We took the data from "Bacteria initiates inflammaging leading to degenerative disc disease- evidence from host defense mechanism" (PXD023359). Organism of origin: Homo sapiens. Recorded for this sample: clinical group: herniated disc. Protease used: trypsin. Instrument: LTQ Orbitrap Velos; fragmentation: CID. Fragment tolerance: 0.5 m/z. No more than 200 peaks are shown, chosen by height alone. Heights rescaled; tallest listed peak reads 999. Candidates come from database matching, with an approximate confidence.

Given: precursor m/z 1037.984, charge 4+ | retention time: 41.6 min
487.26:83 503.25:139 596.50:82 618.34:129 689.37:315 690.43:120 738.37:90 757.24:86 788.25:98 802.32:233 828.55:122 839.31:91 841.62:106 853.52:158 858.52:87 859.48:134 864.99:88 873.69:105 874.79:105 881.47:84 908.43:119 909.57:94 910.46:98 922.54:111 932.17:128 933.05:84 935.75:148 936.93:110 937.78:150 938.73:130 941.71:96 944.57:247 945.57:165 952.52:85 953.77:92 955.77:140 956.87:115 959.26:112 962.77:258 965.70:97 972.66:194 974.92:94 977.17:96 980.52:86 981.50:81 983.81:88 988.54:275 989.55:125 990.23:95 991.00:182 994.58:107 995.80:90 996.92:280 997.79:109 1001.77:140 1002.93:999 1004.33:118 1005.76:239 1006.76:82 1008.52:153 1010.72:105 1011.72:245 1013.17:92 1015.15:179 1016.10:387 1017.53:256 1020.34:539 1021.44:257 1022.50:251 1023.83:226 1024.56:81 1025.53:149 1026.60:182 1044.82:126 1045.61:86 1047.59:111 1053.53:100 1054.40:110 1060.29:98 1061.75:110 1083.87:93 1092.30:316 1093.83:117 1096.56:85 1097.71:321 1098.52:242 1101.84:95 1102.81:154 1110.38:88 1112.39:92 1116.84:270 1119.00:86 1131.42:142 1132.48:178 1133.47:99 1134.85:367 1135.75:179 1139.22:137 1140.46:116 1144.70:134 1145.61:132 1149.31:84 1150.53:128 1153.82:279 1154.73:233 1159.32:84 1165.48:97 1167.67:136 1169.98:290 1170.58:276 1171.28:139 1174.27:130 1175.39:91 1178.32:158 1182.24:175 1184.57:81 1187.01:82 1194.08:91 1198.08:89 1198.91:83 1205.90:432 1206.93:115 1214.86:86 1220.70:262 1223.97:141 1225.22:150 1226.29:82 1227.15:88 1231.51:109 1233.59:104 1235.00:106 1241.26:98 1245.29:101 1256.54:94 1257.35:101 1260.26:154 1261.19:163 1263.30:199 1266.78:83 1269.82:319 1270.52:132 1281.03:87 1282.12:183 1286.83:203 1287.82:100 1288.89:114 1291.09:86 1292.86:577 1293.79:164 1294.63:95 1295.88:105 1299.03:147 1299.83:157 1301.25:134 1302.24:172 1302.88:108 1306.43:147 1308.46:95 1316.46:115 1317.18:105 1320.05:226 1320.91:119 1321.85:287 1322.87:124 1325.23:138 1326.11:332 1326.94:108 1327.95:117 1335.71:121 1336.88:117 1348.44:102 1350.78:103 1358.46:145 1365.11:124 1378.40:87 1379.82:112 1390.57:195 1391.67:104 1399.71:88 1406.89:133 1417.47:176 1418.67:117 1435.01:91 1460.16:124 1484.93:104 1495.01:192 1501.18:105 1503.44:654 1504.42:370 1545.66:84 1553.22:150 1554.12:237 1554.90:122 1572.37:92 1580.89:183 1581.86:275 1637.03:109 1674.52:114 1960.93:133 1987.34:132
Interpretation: AC(cam)LQN(deam)SAIIATPEQLQAAYEDGFHQC(cam)DAGWLADQTVR, probability 0.60; or AC(cam)LQ(deam)NSAIIATPEQLQAAYEDGFHQC(cam)DAGWLADQTVR, probability 0.30
Positional isomers that this scan does not fully resolve.
From protein: Aggrecan core protein (ACAN, P16112)
Species: Homo sapiens
Peak assignments (best match):
ion	m/z
y4+	503.25
y5+	618.34
y6+	689.37
y6+ iso1	690.43
y7+	802.32
b8+	859.48
b18++	941.71
y8+	988.54
y8+ iso1	989.55
y26+++	1002.93
y29+++	1097.71
y19++	1134.85
b11+	1144.70
y20++	1169.98
y21++	1205.90
y11+	1231.51
y22++	1269.82
y23++	1326.11
b25++	1379.82
y26++	1503.44
b30++	1674.52